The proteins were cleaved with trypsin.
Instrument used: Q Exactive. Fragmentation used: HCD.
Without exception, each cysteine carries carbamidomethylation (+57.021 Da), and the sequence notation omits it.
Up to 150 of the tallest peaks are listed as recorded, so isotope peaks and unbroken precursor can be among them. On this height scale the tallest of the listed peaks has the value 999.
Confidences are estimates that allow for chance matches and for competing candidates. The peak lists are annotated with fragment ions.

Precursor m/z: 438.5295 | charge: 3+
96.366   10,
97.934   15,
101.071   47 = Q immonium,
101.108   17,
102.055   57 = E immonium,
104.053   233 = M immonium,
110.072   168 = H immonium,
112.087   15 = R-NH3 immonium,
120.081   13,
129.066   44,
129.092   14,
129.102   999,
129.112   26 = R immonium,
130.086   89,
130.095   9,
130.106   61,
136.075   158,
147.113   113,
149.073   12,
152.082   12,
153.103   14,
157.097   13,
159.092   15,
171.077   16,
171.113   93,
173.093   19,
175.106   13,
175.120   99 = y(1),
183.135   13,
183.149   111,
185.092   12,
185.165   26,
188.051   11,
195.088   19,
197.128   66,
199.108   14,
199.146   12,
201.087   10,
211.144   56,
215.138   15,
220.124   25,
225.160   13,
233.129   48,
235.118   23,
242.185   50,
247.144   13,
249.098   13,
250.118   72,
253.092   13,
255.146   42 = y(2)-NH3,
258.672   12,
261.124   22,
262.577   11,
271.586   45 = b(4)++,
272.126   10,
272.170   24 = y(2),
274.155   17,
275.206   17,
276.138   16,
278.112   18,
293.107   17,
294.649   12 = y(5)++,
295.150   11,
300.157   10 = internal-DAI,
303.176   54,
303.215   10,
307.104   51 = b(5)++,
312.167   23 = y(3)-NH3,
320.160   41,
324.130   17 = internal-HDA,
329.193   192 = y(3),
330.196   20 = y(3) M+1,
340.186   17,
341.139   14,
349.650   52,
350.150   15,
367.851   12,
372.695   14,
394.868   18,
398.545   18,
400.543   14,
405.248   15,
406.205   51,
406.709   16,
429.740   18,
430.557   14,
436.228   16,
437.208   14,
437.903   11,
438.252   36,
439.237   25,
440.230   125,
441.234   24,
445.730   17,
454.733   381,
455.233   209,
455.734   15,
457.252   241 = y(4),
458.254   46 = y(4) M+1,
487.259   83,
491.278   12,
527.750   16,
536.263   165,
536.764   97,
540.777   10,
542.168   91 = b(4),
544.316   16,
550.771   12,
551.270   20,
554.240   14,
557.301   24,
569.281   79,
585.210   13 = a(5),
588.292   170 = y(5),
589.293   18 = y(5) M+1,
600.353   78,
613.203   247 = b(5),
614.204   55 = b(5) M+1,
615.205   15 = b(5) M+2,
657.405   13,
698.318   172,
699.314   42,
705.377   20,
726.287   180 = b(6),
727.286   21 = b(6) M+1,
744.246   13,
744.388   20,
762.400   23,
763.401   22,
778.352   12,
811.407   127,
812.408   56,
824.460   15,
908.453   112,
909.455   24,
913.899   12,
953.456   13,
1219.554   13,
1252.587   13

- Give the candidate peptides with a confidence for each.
  CEHDAIMQGPR
Probability: 99%
Likely co-fragmented peptide: LKYPLEEHQR (3+, m/z 438.24): b(2) at 242.19, y(2) at 303.18, b(3) at 405.25, y(4) at 569.28, y(5) at 698.32, y(6) at 811.41, y(7) at 908.45